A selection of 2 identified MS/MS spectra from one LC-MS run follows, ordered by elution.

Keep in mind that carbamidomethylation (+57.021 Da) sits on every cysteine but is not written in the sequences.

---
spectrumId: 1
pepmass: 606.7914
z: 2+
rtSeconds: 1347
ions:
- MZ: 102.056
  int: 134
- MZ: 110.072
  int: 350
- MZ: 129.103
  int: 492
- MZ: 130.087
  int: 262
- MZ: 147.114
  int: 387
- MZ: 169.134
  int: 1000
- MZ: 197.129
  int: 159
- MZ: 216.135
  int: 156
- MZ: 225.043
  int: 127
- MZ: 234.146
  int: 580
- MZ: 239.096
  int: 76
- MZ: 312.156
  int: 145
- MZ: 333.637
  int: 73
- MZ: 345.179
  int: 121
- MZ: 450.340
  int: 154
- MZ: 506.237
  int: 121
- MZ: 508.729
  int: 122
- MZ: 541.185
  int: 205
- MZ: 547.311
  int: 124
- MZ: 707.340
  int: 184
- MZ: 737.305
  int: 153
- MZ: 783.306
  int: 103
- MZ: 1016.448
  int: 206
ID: PVDGHCALESK
Chance of being right: 99%
Interpreted peaks: 102.056: E immonium; 110.072: H immonium; 129.103: y1-H2O; 130.087: y1-NH3; 147.114: y1; 169.134: a2; 197.129: b2; 216.135: y2-H2O; 234.146: y2; 312.156: b3; 333.637: b6^2; 345.179: y3-H2O; 506.237: b5; 508.729: y9^2; 547.311: y5; 707.340: y6; 737.305: b7; 1016.448: y9

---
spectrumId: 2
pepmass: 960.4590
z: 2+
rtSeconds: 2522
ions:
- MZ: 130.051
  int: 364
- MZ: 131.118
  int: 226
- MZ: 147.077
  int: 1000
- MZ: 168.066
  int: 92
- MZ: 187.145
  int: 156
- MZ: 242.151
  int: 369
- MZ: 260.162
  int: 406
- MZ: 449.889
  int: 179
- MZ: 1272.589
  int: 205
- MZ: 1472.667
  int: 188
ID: LQEEMVQREEAESTLQ
Chance of being right: 90%
Interpreted peaks: 130.051: y1-NH3; 147.077: y1; 242.151: b2; 260.162: y2; 1272.589: b10; 1472.667: b12

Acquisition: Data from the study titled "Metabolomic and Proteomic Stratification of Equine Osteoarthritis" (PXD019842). Sample origin: Equus caballus. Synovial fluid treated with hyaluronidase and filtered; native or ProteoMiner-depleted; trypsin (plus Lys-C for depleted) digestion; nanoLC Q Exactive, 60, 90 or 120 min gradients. Experimental condition: material: synovial fluid; extract: ProteoMiner depleted. Digestion: trypsin. For these measurements the instrument was Q Exactive.